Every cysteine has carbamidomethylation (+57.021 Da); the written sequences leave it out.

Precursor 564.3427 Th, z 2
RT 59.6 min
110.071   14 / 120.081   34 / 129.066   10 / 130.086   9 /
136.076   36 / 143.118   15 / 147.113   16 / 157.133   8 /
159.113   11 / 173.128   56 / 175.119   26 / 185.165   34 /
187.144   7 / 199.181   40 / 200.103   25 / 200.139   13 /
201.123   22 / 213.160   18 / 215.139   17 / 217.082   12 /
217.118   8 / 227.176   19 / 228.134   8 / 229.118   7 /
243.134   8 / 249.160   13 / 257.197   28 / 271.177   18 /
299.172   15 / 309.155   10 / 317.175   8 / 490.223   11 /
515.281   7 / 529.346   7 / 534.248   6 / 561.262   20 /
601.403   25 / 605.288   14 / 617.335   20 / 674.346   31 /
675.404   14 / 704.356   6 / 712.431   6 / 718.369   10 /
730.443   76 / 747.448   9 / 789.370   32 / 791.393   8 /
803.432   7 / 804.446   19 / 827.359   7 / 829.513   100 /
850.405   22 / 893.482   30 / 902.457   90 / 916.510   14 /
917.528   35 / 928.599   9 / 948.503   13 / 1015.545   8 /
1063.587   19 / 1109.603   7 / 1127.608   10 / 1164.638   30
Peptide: AGAVVETLVIR, almost certain, 99%
Mods: none
Formula: C50H90N14O15
Share of listed intensity explained: 24%
Bond coverage: 6 of 10
Fragment matches: 175.119 = y1 +R; 601.403 = y5; 730.443 = y6 +E; 829.513 = y7 +V; 129.066 = b2 +AG; 200.103 = b3 +A; 299.172 = b4 +V; 271.177 = y2-17; 712.431 = y6-18; 228.134 = int GAV

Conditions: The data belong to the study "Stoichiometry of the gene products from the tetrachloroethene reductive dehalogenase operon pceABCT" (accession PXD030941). Protein digestion was performed with trypsin. Which instrument? Orbitrap Exploris 480.